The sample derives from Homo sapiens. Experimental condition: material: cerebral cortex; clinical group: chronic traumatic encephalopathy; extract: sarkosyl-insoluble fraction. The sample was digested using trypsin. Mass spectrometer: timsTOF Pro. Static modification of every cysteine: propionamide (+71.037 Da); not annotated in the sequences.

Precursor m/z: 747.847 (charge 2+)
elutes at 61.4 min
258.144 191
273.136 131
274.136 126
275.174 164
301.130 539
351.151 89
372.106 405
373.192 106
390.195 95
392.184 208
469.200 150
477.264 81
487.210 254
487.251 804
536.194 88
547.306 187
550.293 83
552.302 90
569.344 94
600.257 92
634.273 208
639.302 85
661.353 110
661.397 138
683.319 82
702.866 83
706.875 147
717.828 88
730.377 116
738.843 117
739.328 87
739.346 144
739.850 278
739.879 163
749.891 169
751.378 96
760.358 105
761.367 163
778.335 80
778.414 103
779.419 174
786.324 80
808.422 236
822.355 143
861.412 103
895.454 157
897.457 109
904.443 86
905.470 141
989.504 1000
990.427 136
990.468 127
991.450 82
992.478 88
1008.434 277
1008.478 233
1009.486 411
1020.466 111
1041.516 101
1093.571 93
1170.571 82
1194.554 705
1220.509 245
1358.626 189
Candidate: HYWFTSWPDQK
ID confidence: 0.99
Formula: C73H91N17O18
Intensity explained: 43%
Cleavages seen: 8 of 10
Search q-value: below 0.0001
From protein: Tyrosine-protein phosphatase non-receptor type 5 (PTPN5, P54829)
Position in protein: 453-463
Species: Homo sapiens
Precursor neutral mass: 1493.679 Da
Residues whose order the peaks leave open: H1-Y2, Q10-K11
Annotation: 258.144: y2-NH3 | 273.136: a2 | 275.174: y2 | 301.130: b2 | 390.195: y3 | 469.200: b3-H2O | 487.210: b3 | 487.251: y4 | 634.273: b4 | 738.843: prec-H2O++ | 739.328: prec-NH3++ | 739.346: prec-H2O++ isotope | 760.358: y6 | 822.355: b6 | 861.412: y7 | 990.427: b7-H2O | 990.468: y8-H2O | 991.450: y8-NH3 | 1008.434: b7 | 1008.478: y8 | 1194.554: y9 | 1220.509: b9